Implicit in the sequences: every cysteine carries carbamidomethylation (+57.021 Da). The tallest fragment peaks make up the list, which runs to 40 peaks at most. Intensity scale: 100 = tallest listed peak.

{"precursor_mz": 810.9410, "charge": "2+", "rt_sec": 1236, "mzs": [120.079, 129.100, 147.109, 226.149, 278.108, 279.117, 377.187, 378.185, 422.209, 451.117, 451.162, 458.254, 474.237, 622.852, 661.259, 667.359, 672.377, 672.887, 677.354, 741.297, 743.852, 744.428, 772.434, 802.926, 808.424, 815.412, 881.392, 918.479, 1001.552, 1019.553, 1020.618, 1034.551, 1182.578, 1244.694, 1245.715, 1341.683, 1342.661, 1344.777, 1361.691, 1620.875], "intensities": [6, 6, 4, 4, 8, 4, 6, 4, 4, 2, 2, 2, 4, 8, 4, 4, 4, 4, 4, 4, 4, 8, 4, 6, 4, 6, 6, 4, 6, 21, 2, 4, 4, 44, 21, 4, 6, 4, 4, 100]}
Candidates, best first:
  NYVPKPGSSGGFLGLK (90%)
Modified residues: none
Molecular formula: C75H117N19O21
Monoisotopic mass: 1619.8671 Da
Error: +0.2 ppm
Bonds covered: 5 of 15
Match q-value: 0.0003
Observed mass: 1619.867 Da
Residues whose order the peaks leave open: N1-Y2, P6-G14, L15-K16
Fragment assignments:
imm(F): 120.079
b3: 377.187
b4: 474.237
y13 2+: 622.852
y14 2+: 672.377
y11-H2O: 1001.552
y11: 1019.553
y13: 1244.694
b14: 1361.691
p: 1620.875

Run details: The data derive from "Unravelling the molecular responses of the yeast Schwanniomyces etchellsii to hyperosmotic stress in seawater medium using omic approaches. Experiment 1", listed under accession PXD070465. Sample conditions: organism: Schwanniomyces etchellsii; strain: CECT 11406; material: yeast cells. Digestion was done with trypsin. The measurements were made on TripleTOF 6600+.